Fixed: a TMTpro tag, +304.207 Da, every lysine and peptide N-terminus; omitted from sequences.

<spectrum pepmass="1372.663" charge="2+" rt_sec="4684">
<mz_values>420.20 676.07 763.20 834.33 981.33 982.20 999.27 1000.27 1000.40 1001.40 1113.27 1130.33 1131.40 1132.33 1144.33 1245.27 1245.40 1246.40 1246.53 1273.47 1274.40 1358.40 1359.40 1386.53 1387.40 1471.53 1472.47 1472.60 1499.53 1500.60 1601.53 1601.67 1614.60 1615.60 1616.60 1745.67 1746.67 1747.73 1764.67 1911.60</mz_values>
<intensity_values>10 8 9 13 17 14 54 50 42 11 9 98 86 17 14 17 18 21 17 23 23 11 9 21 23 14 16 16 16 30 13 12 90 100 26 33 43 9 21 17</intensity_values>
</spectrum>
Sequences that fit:
- DQQSAFYEILN[Deamidated]MPNLNEEQR	very high, 98%
Modifications: deamidation on N11
Elemental formula: C112[13C]7H183N29[15N]2O41S
Matched intensity: 70%
Cleavages seen: 11 of 19
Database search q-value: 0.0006
Source protein: Immunoglobulin G-binding protein A (spa, P38507)
Residues: 103-122
Order not fixed by the main ion series: P13-R20
Explained peaks: 420.20 is b1, 676.07 is b3, 763.20 is b4, 834.33 is b5, 981.33 is b6, 999.27 is y8, 1113.27 is y9-NH3, 1130.33 is y9, 1131.40 is y9 isotope, 1144.33 is b7, 1245.40 is y10, 1273.47 is b8, 1274.40 is b8 isotope, 1358.40 is y11, 1359.40 is y11 isotope, 1386.53 is b9, 1387.40 is b9 isotope, 1471.53 is y12, 1472.47 is y12 isotope, 1499.53 is b10, 1614.60 is b11, 1615.60 is b11 isotope, 1745.67 is b12, 1746.67 is y14-NH3, 1747.73 is y14-NH3 isotope

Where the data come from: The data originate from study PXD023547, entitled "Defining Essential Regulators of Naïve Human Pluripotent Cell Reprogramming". The specimen is from Homo sapiens. Sample details: material: pluripotent stem cell chromatin; extract: anti-PCGF3+5 chromatin immunoprecipitation (RIME). For digestion, trypsin was used. Measured on Orbitrap Fusion Lumos (CID). Expect fragment mass errors of up to 0.5 m/z.